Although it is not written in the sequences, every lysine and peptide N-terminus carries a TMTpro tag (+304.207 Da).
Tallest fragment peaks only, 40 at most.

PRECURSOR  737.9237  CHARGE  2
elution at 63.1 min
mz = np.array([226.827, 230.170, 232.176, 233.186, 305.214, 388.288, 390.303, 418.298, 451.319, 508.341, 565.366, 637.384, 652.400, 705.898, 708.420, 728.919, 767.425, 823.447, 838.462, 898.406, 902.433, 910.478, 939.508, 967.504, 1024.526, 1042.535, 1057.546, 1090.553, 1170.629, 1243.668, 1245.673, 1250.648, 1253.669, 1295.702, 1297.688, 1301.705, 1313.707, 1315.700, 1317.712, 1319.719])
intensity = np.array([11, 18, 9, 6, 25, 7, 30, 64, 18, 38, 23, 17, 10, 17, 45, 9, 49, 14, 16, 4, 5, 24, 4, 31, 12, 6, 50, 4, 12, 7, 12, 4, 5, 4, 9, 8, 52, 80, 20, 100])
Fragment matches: {"y1 +K": 451.319, "y2 +G": 508.341, "y3 +E": 637.384, "y4 +A": 708.420, "y5 +D": 823.447, "y6 +S": 910.478, "y7 +F": 1057.546, "b1 +I": 418.298, "b2 +F": 565.366, "b3 +S": 652.400, "b4 +D": 767.425, "b5 +A": 838.462, "b6 +E": 967.504, "b7 +G": 1024.526, "a1": 390.303, "a6": 939.508, "precursor-H2O++": 728.919, "cleaved tag": 305.214}
Candidates: {"IFSDAEGK": "confident"}
Monoisotopic mass: 1473.8324 Da; Explained intensity: 55%; Cleavages seen: 7 of 7

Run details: Protease for the digest: trypsin. Analysis was carried out on Orbitrap Fusion Lumos.